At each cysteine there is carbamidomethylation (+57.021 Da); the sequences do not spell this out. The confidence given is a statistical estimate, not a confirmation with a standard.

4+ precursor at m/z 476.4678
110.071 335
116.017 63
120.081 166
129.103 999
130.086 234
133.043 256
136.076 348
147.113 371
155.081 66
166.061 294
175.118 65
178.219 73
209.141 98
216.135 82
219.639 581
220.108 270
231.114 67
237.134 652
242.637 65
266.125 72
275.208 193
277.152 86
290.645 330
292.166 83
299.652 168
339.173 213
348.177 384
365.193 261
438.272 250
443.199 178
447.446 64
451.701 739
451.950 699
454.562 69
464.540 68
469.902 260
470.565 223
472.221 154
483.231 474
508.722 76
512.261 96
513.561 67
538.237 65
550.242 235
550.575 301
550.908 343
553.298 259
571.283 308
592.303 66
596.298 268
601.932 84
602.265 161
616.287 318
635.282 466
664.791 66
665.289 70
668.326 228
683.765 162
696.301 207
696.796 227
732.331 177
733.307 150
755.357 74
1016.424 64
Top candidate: VHQFCSKTCSDDYKK
Probability correct: 99%
Other candidates: nothing close
Modified residues: only the fixed ones
Elemental formula: C80H123N23O27S2
Monoisotopic mass: 1901.8400 Da
Share of listed intensity explained: 56%
Assignments: 110.071 is imm. H, 120.081 is imm. F, 129.103 is y(1)-H2O, 130.086 is y(1)-NH3, 133.043 is imm. C(cam), 136.076 is imm. Y, 147.113 is y(1), 209.141 is a(2), 219.639 is y(3)^2+, 237.134 is b(2), 275.208 is y(2), 277.152 is y(4)^2+, 365.193 is b(3), 438.272 is y(3), 451.701 is y(14)^4+, 451.950 is y(14)^4+ iso1, 464.540 is y(11)^3+, 508.722 is y(8)^2+, 512.261 is b(4), 513.561 is y(12)^3+, 553.298 is y(4), 601.932 is y(14)^3+, 602.265 is y(14)^3+ iso1, 616.287 is y(10)^2+, 668.326 is y(5), 696.301 is y(11)^2+, 696.796 is y(11)^2+ iso1, 755.357 is y(6)

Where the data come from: Run on Orbitrap Fusion ETD, fragmented with HCD. These are synthetic peptides, not a digest.